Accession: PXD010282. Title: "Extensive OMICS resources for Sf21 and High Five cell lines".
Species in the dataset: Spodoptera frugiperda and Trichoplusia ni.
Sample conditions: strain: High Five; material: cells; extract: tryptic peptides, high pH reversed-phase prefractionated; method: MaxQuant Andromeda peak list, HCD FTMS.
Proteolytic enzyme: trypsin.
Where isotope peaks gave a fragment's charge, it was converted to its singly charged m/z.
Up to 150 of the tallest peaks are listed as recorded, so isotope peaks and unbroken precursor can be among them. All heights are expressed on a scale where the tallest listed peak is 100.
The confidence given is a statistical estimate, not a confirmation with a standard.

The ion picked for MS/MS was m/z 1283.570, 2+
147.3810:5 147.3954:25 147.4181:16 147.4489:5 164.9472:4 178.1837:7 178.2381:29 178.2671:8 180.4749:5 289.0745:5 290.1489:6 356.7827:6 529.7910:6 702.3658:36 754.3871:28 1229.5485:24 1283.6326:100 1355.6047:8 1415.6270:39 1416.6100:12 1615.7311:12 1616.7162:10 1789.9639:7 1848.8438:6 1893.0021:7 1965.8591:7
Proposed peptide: ETSSLNSTMTVWSSEGDHVEVDR
Conf.: 60%
Measured neutral mass: 2565.125 Da
Labelled peaks:
1415.63 → y12
754.39 → y6
1229.55 → y11
1615.73 → y14
290.15 → y2